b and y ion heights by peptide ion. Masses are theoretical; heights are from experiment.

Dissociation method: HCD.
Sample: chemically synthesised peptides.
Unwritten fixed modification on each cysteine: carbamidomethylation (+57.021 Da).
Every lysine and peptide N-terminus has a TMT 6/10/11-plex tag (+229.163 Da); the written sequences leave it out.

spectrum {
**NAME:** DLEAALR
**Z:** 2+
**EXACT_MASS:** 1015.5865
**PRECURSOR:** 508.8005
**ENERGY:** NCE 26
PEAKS
{"mz": 175.119, "int": 85} (y1)
{"mz": 288.203, "int": 2} (y2)
{"mz": 345.197, "int": 28} (b1)
{"mz": 359.240, "int": 4} (y3)
{"mz": 430.277, "int": 47} (y4)
{"mz": 458.281, "int": 8} (b2)
{"mz": 559.320, "int": 10} (y5)
{"mz": 587.324, "int": 48} (b3)
{"mz": 658.361, "int": 33} (b4)
{"mz": 672.404, "int": 31} (y6)
{"mz": 729.398, "int": 100} (b5)
{"mz": 842.482, "int": 59} (b6)
}

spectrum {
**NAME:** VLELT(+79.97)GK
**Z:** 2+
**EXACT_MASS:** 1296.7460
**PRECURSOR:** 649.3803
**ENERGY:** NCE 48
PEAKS
{"mz": 329.239, "int": 100} (b1)
{"mz": 376.276, "int": 47} (y1)
{"mz": 433.297, "int": 44} (y2)
{"mz": 442.323, "int": 44} (b2)
{"mz": 571.365, "int": 72} (b3)
{"mz": 684.449, "int": 7} (b4)
}

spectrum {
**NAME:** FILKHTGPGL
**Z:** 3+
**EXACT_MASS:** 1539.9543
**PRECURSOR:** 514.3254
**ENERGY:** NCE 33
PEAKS
{"mz": 132.102, "int": 3} (y1)
{"mz": 189.123, "int": 4} (y2)
{"mz": 286.176, "int": 66} (y3)
{"mz": 343.198, "int": 24} (y4)
{"mz": 377.239, "int": 5} (b1)
{"mz": 444.245, "int": 10} (y5)
{"mz": 469.785, "int": 2} (y7^2)
{"mz": 480.836, "int": 66} (b4^2)
{"mz": 490.323, "int": 7} (b2)
{"mz": 526.327, "int": 3} (y8^2)
{"mz": 549.365, "int": 100} (b5^2)
{"mz": 581.304, "int": 4} (y6)
{"mz": 599.889, "int": 50} (b6^2)
{"mz": 603.407, "int": 4} (b3)
{"mz": 628.400, "int": 78} (b7^2)
{"mz": 705.437, "int": 4} (b9^2)
}

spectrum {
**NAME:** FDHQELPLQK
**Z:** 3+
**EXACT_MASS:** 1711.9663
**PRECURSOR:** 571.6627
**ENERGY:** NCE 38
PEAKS
{"mz": 252.671, "int": 1} (y2^2)
{"mz": 309.213, "int": 2} (y3^2)
{"mz": 315.166, "int": 13} (b3^2)
{"mz": 357.739, "int": 18} (y4^2)
{"mz": 376.276, "int": 34} (y1)
{"mz": 379.195, "int": 87} (b4^2)
{"mz": 414.281, "int": 2} (y5^2)
{"mz": 443.716, "int": 100} (b5^2)
{"mz": 492.266, "int": 38} (b2)
{"mz": 500.258, "int": 14} (b6^2)
{"mz": 504.334, "int": 54} (y2)
{"mz": 548.785, "int": 2} (b7^2)
{"mz": 617.418, "int": 26} (y3)
{"mz": 629.324, "int": 50} (b3)
{"mz": 714.471, "int": 88} (y4)
{"mz": 757.383, "int": 7} (b4)
{"mz": 827.555, "int": 5} (y5)
{"mz": 886.426, "int": 16} (b5)
{"mz": 956.598, "int": 2} (y6)
{"mz": 999.510, "int": 5} (b6)
}

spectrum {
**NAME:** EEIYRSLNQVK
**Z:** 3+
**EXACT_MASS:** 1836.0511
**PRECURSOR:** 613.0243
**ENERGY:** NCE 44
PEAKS
{"mz": 359.213, "int": 38} (b1)
{"mz": 376.276, "int": 100} (y1)
{"mz": 460.756, "int": 12} (b5^2)
{"mz": 475.344, "int": 39} (y2)
{"mz": 488.255, "int": 89} (b2)
{"mz": 504.272, "int": 4} (b6^2)
{"mz": 537.335, "int": 2} (y7^2)
{"mz": 560.814, "int": 1} (b7^2)
{"mz": 601.339, "int": 65} (b3)
{"mz": 603.403, "int": 12} (y3)
{"mz": 617.835, "int": 8} (b8^2)
{"mz": 675.409, "int": 6} (y9^2)
{"mz": 681.864, "int": 13} (b9^2)
{"mz": 717.446, "int": 15} (y4)
{"mz": 739.930, "int": 6} (y10^2)
{"mz": 764.403, "int": 20} (b4)
{"mz": 830.530, "int": 4} (y5)
{"mz": 917.562, "int": 9} (y6)
{"mz": 1234.663, "int": 3} (b8)
}

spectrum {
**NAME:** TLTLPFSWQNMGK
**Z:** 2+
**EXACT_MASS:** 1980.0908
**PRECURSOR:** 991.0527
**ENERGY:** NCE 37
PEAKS
{"mz": 331.218, "int": 40} (b1)
{"mz": 376.276, "int": 22} (y1)
{"mz": 433.297, "int": 31} (y2)
{"mz": 444.302, "int": 42} (b2)
{"mz": 545.350, "int": 100} (b3)
{"mz": 564.338, "int": 19} (y3)
{"mz": 658.434, "int": 53} (b4)
{"mz": 662.339, "int": 4} (y9^2)
{"mz": 678.381, "int": 28} (y4)
{"mz": 755.486, "int": 3} (b5)
{"mz": 806.439, "int": 19} (y5)
{"mz": 902.555, "int": 8} (b6)
{"mz": 989.587, "int": 9} (b7)
{"mz": 992.518, "int": 15} (y6)
{"mz": 1079.551, "int": 17} (y7)
{"mz": 1175.666, "int": 2} (b8)
{"mz": 1226.619, "int": 6} (y8)
{"mz": 1303.725, "int": 3} (b9)
{"mz": 1323.672, "int": 54} (y9)
{"mz": 1417.768, "int": 4} (b10)
{"mz": 1436.756, "int": 7} (y10)
{"mz": 1537.803, "int": 5} (y11)
{"mz": 1650.888, "int": 3} (y12)
}